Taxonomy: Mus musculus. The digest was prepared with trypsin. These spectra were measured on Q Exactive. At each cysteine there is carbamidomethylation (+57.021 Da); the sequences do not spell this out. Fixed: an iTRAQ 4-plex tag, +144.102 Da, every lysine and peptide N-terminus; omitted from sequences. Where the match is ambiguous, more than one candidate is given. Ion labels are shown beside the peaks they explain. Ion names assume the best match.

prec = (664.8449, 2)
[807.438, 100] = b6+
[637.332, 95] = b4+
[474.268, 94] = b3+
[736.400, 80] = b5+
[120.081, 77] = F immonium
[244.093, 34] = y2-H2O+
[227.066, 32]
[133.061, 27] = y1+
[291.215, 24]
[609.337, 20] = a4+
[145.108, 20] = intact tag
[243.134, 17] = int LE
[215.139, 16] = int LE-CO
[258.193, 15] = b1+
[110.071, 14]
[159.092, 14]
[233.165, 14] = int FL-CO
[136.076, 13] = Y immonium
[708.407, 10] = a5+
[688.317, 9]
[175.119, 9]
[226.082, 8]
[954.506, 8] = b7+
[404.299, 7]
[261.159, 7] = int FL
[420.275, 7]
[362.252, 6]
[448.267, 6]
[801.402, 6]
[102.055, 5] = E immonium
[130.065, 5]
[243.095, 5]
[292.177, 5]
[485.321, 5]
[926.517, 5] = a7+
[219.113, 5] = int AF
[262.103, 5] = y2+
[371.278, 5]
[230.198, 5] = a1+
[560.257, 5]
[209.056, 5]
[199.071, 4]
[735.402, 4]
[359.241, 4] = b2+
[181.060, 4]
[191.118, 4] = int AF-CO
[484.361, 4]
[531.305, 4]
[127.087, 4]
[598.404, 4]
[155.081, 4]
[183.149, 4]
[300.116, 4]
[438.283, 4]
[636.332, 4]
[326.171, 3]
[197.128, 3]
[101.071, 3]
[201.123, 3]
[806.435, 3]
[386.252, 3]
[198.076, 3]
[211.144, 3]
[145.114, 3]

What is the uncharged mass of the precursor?
Taking the proton mass 1.00728 off the m/z and then multiplying by 2 gives 1327.675 Da.

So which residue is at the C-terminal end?
N = asparagine.

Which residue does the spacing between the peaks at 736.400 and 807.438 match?
Difference 71.038, in line with alanine (A) (residue mass 71.037).

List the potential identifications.
#1 LTDYVAFLEN - high

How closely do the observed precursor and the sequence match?
m/z calculated: 664.8464. Resulting error: -2.2 ppm.